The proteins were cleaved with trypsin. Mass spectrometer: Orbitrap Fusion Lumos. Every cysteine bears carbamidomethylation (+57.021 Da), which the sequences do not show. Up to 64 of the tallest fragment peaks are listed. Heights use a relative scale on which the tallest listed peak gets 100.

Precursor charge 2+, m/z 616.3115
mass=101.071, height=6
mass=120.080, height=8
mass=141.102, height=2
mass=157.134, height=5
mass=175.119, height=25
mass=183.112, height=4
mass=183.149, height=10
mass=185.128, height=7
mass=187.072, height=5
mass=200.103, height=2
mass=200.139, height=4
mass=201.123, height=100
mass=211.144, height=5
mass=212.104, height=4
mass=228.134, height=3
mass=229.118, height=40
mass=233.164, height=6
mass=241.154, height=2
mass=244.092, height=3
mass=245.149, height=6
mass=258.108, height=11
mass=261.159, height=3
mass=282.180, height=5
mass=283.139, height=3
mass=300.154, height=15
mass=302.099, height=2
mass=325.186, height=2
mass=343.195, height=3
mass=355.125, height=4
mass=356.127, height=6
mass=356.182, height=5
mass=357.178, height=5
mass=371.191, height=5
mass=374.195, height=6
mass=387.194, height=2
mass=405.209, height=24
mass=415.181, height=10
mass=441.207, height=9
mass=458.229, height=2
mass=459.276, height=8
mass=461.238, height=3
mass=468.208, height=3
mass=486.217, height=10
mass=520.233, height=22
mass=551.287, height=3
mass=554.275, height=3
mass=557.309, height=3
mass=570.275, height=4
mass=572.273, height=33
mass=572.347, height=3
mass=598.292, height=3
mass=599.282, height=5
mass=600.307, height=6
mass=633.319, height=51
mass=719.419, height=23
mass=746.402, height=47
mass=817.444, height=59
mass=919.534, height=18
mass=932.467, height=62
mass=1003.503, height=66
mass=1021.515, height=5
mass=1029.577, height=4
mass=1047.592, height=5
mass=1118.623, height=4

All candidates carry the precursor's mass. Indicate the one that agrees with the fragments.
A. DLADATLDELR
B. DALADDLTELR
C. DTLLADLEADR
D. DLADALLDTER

D, DLADALLDTER. Matched b and y fragment ions: 9 for A, 7 for B, 1 for C and 12 for D.

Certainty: 0.99
Peak assignments: {"y1": 175.119, "y3": 405.209, "y4": 520.233, "y5": 633.319, "y6": 746.402, "y7": 817.444, "y8": 932.467, "y9": 1003.503, "b2": 229.118, "b3": 300.154, "b4": 415.181, "b5": 486.217, "y3-H2O": 387.194, "b5-H2O": 468.208, "a2": 201.123, "LA-CO internal": 157.134, "LA internal": 185.128, "AD internal": 187.072, "ADA internal": 258.108, "LADA internal": 371.191}